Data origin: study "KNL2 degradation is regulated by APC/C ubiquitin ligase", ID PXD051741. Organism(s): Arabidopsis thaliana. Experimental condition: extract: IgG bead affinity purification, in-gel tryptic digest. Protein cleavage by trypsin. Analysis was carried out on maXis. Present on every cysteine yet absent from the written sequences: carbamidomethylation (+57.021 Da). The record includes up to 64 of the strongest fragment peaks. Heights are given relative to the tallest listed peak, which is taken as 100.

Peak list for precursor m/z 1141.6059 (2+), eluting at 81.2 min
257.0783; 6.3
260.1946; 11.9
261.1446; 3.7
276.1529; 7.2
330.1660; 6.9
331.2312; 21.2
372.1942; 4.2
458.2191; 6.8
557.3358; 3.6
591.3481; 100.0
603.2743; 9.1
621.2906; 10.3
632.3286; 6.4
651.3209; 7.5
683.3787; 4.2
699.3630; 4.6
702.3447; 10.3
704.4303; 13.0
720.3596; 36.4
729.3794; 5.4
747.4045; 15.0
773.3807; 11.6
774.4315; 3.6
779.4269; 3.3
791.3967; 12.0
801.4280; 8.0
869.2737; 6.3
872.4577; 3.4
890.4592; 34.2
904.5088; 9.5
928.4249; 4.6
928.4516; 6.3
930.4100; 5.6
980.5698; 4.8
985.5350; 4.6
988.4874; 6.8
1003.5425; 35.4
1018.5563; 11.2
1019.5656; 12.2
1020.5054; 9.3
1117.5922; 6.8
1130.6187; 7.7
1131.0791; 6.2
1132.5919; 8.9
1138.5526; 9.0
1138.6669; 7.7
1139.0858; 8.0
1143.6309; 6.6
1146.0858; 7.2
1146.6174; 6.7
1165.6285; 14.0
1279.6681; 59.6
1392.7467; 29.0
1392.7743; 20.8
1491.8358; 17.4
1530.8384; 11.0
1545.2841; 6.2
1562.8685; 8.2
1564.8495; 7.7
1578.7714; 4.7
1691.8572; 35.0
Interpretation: SLADAYVAVLNFNEALPYALK
Estimated confidence: 99%
Mass error: -1.0 ppm
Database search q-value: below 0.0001
Order not shown by the fragments: S1-A5, E14-A15, P17-Y18, L20-K21
Peak labels:
m/z 260.1946: y2
m/z 331.2312: y3
m/z 591.3481: y5
m/z 704.4303: y6
m/z 904.5088: y8
m/z 1018.5563: y9
m/z 1165.6285: y10
m/z 1279.6681: y11
m/z 1392.7467: y12
m/z 1491.8358: y13
m/z 1562.8685: y14
m/z 458.2191: b5
m/z 621.2906: b6
m/z 720.3596: b7
m/z 791.3967: b8
m/z 890.4592: b9
m/z 1003.5425: b10
m/z 1117.5922: b11
m/z 1578.7714: b15
m/z 1691.8572: b16
m/z 603.2743: b6-H2O
m/z 702.3447: b7-H2O
m/z 773.3807: b8-H2O
m/z 872.4577: b9-H2O
m/z 985.5350: b10-H2O
m/z 1132.5919: prec-H2O^2
m/z 1019.5656: y9 M+1